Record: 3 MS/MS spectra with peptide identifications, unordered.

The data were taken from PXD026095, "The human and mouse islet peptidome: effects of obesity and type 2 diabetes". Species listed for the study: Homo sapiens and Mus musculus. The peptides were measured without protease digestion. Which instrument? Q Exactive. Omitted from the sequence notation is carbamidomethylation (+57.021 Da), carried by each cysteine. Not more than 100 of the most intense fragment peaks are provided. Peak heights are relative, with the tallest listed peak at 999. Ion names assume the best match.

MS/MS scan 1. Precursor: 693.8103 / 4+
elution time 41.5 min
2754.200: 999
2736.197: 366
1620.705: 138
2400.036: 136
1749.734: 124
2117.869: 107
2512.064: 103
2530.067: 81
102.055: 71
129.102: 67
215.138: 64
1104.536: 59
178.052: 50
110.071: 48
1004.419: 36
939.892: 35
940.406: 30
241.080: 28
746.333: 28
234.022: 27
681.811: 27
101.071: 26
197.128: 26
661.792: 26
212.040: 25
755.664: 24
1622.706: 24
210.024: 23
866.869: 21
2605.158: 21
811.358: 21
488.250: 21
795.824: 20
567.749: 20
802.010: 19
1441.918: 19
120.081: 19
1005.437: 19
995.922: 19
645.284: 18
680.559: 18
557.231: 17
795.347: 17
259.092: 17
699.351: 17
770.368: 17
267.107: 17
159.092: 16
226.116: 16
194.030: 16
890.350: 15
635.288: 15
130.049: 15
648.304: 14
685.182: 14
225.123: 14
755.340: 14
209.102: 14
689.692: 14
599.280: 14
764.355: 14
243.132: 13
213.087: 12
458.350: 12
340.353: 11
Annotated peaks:
y12	1620.705
y13	1749.734
y16-H2O	2117.869
y19-H2O	2512.064
y19	2530.067
a1	102.055
a2	215.138
y8	1104.536
imm(H)	110.071
y15++	1004.419
y14++	939.892
y11++	746.333
y10++	681.811
imm(Q)	101.071
y13-NH3++	866.869
y7++	488.250
b9-H2O++	567.749
imm(W)	159.092
b14-H2O++	890.350
y1-H2O	130.049
b2-H2O	225.123
y17+++	755.340
b2	243.132
Shortlist:
#1 ELEHKQEEEEEEEERLSREWE	confident, 99%
Mods: none
Calculated mass: 2771.2158 Da
Precursor mass error: -1.3 ppm
Bond coverage: 10 of 20
Taxon: Mus musculus

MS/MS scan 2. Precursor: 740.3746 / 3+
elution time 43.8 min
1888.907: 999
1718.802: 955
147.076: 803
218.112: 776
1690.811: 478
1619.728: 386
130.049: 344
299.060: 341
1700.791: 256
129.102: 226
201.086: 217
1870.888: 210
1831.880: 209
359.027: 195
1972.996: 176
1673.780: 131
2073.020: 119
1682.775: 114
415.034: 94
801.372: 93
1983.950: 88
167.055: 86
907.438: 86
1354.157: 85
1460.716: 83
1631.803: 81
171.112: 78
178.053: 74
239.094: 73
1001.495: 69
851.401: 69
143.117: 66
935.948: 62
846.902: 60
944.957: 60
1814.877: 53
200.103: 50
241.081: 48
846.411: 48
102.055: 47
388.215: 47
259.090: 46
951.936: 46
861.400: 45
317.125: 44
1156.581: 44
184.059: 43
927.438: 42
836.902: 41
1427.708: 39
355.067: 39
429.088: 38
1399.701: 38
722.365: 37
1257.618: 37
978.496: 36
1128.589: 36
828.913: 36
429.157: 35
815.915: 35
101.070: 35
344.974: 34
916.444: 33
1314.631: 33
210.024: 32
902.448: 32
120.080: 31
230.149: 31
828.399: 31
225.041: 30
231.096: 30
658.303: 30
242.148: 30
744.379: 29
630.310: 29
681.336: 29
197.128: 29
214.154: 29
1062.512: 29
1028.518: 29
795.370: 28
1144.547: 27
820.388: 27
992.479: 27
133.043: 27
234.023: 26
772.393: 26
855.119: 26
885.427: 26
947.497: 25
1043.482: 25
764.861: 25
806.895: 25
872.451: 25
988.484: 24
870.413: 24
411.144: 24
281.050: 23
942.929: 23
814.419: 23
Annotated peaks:
b19	1888.907
b17	1718.802
y1	147.076
y2	218.112
a17	1690.811
b16	1619.728
y1-NH3	130.049
b17-H2O	1700.791
y2-NH3	201.086
b19-H2O	1870.888
b18	1831.880
b21	2073.020
b16-H2O++	801.372
b20-H2O	1983.950
b18-H2O++	907.438
internal IG	171.112
b20++	1001.495
internal IG-CO	143.117
b19-H2O++	935.948
b19++	944.957
y2-H2O	200.103
b2-H2O	241.081
a1	102.055
y4	388.215
b2	259.090
internal CGV	317.125
b4-H2O	429.157
imm(Q)	101.070
b18++	916.444
b13-NH3	1314.631
internal TK	230.149
a2	231.096
b6-H2O	658.303
internal GIA	242.148
b20-H2O++	992.479
imm(C(cam))	133.043
y16++	772.393
Shortlist:
#1 EESTKTGNAGSRLACGVIGIAQ	probable, 90%
Mods: only the fixed ones
Calculated mass: 2218.1012 Da
Precursor mass error: +0.3 ppm
Bond coverage: 8 of 21

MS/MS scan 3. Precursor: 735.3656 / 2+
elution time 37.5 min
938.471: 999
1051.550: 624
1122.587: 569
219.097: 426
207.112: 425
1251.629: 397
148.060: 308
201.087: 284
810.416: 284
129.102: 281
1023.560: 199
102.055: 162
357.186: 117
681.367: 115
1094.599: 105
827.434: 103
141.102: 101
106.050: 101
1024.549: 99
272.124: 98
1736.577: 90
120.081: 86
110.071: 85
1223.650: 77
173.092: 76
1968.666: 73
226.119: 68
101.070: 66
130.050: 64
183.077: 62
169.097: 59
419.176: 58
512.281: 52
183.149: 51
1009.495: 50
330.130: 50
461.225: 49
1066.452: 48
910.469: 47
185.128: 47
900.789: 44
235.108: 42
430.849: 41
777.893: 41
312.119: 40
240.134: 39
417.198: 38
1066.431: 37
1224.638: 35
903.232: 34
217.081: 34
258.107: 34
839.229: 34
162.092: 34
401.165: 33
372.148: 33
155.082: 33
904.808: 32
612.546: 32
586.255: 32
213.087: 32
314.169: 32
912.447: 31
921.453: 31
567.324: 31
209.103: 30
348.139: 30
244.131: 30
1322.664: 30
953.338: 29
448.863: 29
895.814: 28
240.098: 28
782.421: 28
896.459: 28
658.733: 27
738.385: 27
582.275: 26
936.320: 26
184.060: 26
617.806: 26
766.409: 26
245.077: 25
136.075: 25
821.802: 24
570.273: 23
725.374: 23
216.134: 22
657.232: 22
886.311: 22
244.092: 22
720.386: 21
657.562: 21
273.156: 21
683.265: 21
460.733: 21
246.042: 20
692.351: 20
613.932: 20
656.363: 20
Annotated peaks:
b8	938.471
b9	1051.550
b10	1122.587
y2	219.097
b11	1251.629
y1	148.060
b2	201.087
b7	810.416
a9	1023.560
imm(E)	102.055
b3	357.186
b6	681.367
a10	1094.599
internal AEA	272.124
a2	173.092
imm(Q)	101.070
y1-H2O	130.050
b2-H2O	183.077
y4	419.176
y3-H2O	330.130
b8-NH3++	461.225
a8	910.469
internal IA	185.128
internal EQ	258.107
y4-H2O	401.165
internal NEQ	372.148
internal IAE	314.169
b5	567.324
y3	348.139
b12	1322.664
internal EQ-H2O	240.098
b11-NH3++	617.806
internal NE	244.092
b8-H2O++	460.733
Shortlist:
#1 AERPLNEQIAEAE	confident, 99%
Mods: none
Calculated mass: 1468.7158 Da
Precursor mass error: +0.6 ppm
Bond coverage: 10 of 12